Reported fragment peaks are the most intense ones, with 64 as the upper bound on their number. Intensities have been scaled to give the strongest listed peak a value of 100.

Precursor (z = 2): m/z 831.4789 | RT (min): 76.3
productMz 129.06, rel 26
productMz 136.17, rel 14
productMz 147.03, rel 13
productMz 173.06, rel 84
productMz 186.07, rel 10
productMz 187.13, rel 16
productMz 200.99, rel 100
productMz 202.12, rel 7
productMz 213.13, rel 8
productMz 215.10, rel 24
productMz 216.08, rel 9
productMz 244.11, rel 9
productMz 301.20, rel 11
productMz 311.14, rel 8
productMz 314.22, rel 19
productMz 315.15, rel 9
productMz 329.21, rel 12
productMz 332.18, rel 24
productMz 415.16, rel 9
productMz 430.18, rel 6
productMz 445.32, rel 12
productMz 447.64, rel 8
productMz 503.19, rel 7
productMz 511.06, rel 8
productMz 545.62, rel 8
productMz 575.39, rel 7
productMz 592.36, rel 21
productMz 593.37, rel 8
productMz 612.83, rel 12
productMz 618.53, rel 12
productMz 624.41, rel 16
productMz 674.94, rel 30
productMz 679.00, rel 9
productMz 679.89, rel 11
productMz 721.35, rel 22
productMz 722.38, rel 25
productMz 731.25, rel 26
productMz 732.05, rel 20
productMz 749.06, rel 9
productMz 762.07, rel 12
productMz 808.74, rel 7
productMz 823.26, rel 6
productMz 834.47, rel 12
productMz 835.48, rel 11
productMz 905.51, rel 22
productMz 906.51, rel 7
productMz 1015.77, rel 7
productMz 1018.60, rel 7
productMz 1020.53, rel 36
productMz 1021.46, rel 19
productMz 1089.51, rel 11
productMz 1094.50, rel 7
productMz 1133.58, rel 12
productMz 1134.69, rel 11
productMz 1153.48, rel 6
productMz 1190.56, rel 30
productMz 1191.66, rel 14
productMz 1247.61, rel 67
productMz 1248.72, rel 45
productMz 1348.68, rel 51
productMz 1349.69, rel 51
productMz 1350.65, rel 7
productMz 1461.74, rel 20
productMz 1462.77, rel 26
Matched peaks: y(1) at 147.03, y(3) at 332.18, y(4) at 445.32, y(5) at 592.36, y(6) at 721.35, y(7) at 834.47, y(8) at 905.51, y(9) at 1020.53, y(10) at 1133.58, y(11) at 1190.56, y(12) at 1247.61, y(13) at 1348.68, y(13) 2+ at 674.94, y(14) at 1461.74, b(2) at 200.99, b(3) at 314.22, b(4) at 415.16, y(1)-H2O at 129.06, y(5)-NH3 at 575.39, y(14)-H2O 2+ at 722.38, a(2) at 173.06, y(12) 2+ or b(7)-H2O at 624.41, y(5) isotope at 593.37, y(8) isotope at 906.51, y(9) isotope at 1021.46, y(11) isotope at 1191.66, y(12) isotope at 1248.72, y(13) isotope at 1349.69
First choice: TVLTGGLDALEFIGKK
Match probability: 0.99
Modifications: none
Calculated monoisotopic mass: 1660.9400 Da
Error: +2.0 ppm
Cleavages seen: 13 of 15
Observed mass: 1660.943 Da

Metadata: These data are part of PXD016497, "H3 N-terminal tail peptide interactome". The specimen is from Xenopus laevis. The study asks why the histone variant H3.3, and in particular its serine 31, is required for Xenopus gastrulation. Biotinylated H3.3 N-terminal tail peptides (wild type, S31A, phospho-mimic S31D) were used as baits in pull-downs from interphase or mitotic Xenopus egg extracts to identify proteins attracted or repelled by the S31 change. Proteins were proteolysed with trypsin. Mass spectrometer Orbitrap Fusion, fragmentation HCD. Fragment m/z values are accurate only to about 0.5.